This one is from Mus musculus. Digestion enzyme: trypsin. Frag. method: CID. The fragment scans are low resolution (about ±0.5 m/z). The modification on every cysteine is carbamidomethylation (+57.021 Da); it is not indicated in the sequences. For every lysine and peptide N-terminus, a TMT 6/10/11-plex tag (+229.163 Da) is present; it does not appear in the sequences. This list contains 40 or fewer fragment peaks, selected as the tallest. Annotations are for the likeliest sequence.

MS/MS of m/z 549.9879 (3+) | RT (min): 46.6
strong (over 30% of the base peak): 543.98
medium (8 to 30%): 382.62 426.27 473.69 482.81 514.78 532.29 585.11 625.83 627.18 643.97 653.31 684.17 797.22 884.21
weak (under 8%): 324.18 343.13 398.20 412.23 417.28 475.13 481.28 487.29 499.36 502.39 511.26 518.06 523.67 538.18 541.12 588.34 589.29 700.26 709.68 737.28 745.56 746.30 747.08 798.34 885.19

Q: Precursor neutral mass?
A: It is 1646.942 Da, since (m/z − 1.00728) × 3 gives that value.

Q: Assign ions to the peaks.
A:
mz,ion
382.62,b5 2+
426.27,b6 2+
473.69,b7-H2O 2+
482.81,b7 2+
511.26,y9 2+
532.29,b8 2+
543.98,parent-H2O 3+
585.11,y5
627.18,b4
653.31,b10 2+
684.17,y6
737.28,b12 2+
746.30,b5-H2O
797.22,y7
798.34,y7 isotope
884.21,y8
885.19,y8 isotope

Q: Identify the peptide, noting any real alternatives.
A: VGIQHSLVNQPAR
Certainty: 0.99